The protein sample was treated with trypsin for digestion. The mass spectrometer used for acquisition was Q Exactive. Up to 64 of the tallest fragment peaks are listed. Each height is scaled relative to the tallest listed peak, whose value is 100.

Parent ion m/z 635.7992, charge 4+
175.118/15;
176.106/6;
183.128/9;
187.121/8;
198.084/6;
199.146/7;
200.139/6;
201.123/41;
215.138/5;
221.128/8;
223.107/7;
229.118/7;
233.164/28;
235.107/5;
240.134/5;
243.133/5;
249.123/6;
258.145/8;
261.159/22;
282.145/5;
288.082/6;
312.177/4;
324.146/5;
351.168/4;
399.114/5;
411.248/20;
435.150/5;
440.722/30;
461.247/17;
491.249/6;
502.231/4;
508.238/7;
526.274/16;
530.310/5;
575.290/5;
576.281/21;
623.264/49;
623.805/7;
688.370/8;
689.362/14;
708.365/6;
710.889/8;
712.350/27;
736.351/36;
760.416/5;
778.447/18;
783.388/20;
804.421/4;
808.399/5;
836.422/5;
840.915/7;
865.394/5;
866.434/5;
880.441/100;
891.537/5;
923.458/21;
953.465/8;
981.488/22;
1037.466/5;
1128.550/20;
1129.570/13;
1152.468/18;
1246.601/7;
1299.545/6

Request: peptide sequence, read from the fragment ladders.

Precursor (4+) at m/z 635.7992: neutral mass 2539.168 Da.

y series, C-terminal end first, starting from the mass of water plus a proton (19.018):
y1 175.118: +156.100 = R
y2 312.177: +137.059 = H
y3 411.248: +99.071 = V
y4 526.274: +115.026 = D
y5 712.350: +186.076 = W
y6 783.388: +71.038 = A
y7 880.441: +97.053 = P
y8 981.488: +101.047 = T
y9 1128.550: +147.062 = F
Remainder from the last y ion to MH+: 1411.62 = residues not identified by this step

b ions read from the N-terminal end; the starting point is a proton (1.007):
b2 258.145: +257.138 = a gap that fits E + K, or R + T (order open)
b4 508.238: +250.093 = a gap that fits S + Y (order open)
b5 623.264: +115.026 = D
b6 736.351: +113.087 = L/I
b7 865.394: +129.043 = E
b ion 1152.468: +287.074 = residues not identified by this step
b ion 1299.545: +147.077 = F

Across the two ladders, b 1299.545 to the complement of y 1128.550: 113.09 = L/I

That gives [257.138][250.093]DLE[287.074]FLFTPAWDVHR; these steps do not settle the rest. Leu and Ile weigh the same, so both are written L.

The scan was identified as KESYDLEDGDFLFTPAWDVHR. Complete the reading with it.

257.138 Da is KE, whose residues add up to 257.138.
250.093 Da is SY, whose residues add up to 250.095.
287.074 Da is DGD, whose residues add up to 287.075.
Its calculated mass is 2539.166 Da, and the precursor gives 2539.168.

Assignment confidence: confident
Fragment annotation: 175.118 = y1; 201.123 = int(DL-28); 215.138 = int(LE-28); 221.128 = int(FT-28); 229.118 = int(DL); 233.164 = int(FL-28); 240.134 = b2-18; 243.133 = int(LE); 249.123 = int(FT); 258.145 = b2; 261.159 = int(FL); 288.082 = int(DGD); 312.177 = y2; 411.248 = y3; 435.150 = int(DGDF); 440.722 = y7(2+); 491.249 = y8(2+); 508.238 = b4; 526.274 = y4; 623.264 = b5; 712.350 = y5; 736.351 = b6; 783.388 = y6; 865.394 = b7; 880.441 = y7; 981.488 = y8; 1128.550 = y9; 1152.468 = b10; 1299.545 = b11